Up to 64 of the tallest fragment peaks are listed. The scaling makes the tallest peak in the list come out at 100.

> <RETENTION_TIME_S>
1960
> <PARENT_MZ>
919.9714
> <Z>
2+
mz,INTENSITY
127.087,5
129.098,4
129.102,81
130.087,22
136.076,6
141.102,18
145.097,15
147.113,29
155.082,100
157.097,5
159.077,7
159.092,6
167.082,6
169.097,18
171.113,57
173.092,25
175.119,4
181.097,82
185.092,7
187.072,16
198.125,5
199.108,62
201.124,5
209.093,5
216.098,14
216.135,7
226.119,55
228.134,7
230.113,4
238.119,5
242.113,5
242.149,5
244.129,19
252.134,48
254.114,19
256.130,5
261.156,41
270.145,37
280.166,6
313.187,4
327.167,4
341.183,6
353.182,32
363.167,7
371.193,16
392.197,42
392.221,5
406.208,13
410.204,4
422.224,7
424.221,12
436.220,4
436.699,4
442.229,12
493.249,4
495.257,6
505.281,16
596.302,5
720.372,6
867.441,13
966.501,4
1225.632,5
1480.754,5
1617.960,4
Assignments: 129.102: y1-H2O, 130.087: y1-NH3, 141.102: int AP-CO, 145.097: a2, 147.113: y1, 155.082: b2-H2O, 159.077: int SA, 169.097: int AP, 171.113: int AV, 173.092: b2, 181.097: int PT-H2O, 199.108: int PT, 216.098: int SQ, 216.135: a3, 226.119: b3-H2O, 242.149: int QI, 244.129: b3, 252.134: int TAP-H2O, 261.156: y2, 270.145: int TAP, 313.187: a4, 341.183: b4, 363.167: int FSQ, 371.193: int TAPT, 392.197: y3, 424.221: b5-H2O, 442.229: b5, 495.257: b6-H2O, 505.281: y4, 596.302: b7-H2O, 720.372: y6, 867.441: y7, 966.501: y8, 1225.632: y11, 1480.754: y14-H2O
Shortlist:
1) ATAPTATTSAVFSQIMNK | high
Theoretical neutral mass: 1837.9244 Da; Error: +2.1 ppm; Cleavages seen: 12 of 17; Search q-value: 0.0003; Residues whose order the peaks leave open: A1-T2, A6-T7, T8-A10, S13-Q14

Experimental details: The sample material stems from Vibrio anguillarum. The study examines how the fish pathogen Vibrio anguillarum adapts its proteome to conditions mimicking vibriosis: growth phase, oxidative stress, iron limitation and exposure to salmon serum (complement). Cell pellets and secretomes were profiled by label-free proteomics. Protein cleavage by trypsin. Precursors were fragmented using HCD; instrument: Q Exactive.